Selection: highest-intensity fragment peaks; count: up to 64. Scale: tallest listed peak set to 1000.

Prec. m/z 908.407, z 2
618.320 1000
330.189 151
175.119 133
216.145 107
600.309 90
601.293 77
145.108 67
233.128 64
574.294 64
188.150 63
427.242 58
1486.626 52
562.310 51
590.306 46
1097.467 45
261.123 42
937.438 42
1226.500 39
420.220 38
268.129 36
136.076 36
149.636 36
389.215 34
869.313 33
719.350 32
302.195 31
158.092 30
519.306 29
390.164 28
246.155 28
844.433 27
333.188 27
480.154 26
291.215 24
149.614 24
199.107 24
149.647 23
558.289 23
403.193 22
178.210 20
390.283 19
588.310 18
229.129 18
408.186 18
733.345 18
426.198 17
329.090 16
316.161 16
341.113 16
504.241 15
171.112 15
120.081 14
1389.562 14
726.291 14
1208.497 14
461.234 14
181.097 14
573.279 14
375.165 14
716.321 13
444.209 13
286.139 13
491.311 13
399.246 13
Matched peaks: 175.119: y1; 246.155: y2; 333.188: y3; 420.220: y4; 618.320: y6; 733.345: y7; 937.438: y9; 1097.467: y10; 1226.500: y11; 1389.562: y12; 1486.626: y13; 216.145: b1; 330.189: b2; 427.242: b3; 590.306: b4; 719.350: b5; 158.092: y1-NH3; 229.129: y2-NH3; 316.161: y3-NH3; 403.193: y4-NH3; 504.241: y5-NH3; 600.309: y6-H2O; 601.293: y6-NH3; 716.321: y7-NH3; 1208.497: y11-H2O; 573.279: b4-NH3; 188.150: a1; 302.195: a2; 399.246: a3; 562.310: a4; 171.112: internal PT-CO; 181.097: internal PT-H2O; 199.107: internal PT; 233.128: internal PY-CO; 261.123: internal PY; 268.129: internal PTS-H2O; 286.139: internal PTS; 375.165: internal NPY; 390.164: internal PYE; 444.209: internal PTSSA; 480.154: internal C(cam)GFD; 120.081: imm(F); 136.076: imm(Y); 145.108: cleaved tag
First choice: (itraq4)-ANPYEC(cam)GFDPTSSAR (secure)
PTMs: an iTRAQ 4-plex tag on the N-terminus and carbamidomethylation on C6; Molecular formula: C74[13C]3H114N21[15N]O27S; Intensity explained: 85%; Residues whose order the peaks leave open: G7-F8, P10-T11

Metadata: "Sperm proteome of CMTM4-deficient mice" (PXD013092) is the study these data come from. The sample under study is from Mus musculus. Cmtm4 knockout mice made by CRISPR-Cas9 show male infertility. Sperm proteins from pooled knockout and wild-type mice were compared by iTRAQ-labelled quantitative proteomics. Digestion: trypsin. The mass spectrometer used for acquisition was Q Exactive.